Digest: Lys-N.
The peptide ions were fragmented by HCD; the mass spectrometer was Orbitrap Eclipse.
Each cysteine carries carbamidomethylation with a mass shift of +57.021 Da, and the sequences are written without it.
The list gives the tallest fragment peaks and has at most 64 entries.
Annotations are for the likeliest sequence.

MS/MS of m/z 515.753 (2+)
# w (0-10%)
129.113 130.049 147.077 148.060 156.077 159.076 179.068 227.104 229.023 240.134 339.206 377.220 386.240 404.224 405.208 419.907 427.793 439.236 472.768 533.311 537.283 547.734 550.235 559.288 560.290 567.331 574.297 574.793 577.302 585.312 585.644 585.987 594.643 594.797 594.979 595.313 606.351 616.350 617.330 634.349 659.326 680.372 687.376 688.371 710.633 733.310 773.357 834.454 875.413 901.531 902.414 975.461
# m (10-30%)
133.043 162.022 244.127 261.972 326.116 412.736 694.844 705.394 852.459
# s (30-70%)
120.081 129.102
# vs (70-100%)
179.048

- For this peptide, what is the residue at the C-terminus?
  C (cysteine).

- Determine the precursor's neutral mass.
  1029.491 Da, calculated as (m/z − 1.00728) × 2.

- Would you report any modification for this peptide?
  None.

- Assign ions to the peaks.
  y1	179.048
immonium F	120.081
y2	326.116
b7	852.459
immonium C(cam)	133.043
b6	705.394
y7	902.414
b2-H2O	240.134
b5	634.349
b6-H2O	687.376
b3	386.240
b6-NH3	688.371
y6	773.357
b7-H2O	834.454
b5-H2O	616.350
b4	533.311
internal KFT	377.220
b5-NH3	617.330

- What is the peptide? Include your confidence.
  KEKFTAFC - 0.99